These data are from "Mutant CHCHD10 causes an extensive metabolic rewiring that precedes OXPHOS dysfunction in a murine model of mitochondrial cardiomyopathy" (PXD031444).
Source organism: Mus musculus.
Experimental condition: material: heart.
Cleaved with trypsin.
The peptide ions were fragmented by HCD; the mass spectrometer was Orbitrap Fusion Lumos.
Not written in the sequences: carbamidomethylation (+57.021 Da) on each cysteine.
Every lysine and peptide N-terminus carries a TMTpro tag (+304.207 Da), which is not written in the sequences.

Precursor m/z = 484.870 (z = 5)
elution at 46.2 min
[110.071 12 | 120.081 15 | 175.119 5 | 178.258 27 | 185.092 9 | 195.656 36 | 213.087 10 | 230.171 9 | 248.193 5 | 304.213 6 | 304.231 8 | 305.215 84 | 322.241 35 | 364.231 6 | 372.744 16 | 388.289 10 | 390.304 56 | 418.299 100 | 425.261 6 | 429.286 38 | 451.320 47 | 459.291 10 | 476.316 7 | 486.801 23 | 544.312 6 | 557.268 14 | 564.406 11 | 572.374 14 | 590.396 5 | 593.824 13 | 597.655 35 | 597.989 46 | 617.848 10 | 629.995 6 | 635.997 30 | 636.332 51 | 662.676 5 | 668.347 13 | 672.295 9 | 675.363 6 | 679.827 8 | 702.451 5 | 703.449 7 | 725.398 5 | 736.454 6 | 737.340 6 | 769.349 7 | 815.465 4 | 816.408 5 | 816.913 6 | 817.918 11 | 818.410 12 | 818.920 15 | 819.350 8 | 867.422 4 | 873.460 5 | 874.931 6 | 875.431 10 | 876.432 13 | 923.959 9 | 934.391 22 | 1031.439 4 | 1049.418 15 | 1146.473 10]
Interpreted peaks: 451.320 is y1, 304.213 is y2 2+, 372.744 is y3 2+, 429.286 is y4 2+, 486.801 is y5 2+, 544.312 is y6 2+, 617.848 is y7 2+, 675.363 is y8 2+, 597.655 is y12 3+, 635.997 is y13 3+, 668.347 is y14 3+, 418.299 is b1, 593.824 is b8 2+, 590.396 is y2-NH3, 364.231 is y3-NH3 2+, 390.304 is a1, 185.092 is internal-PD-CO, 213.087 is internal-PD, 110.071 is immonium H, 120.081 is immonium F, 305.215 is whole tag, 597.989 is y12 3+ 13C, 636.332 is y13 3+ 13C
Best match: IPDGERVDFDDIHRK
Confidence in the match: secure
Modifications: only the fixed ones
Formula: C94[13C]14H172N26[15N]4O32
Calculated monoisotopic mass: 2419.3105 Da
Bond coverage: 11 of 14
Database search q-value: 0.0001
From protein: Troponin T, cardiac muscle (Tnnt2, P50752)
Residues: 92-106
Species: Mus musculus
Stretches of unproven order: G4-V7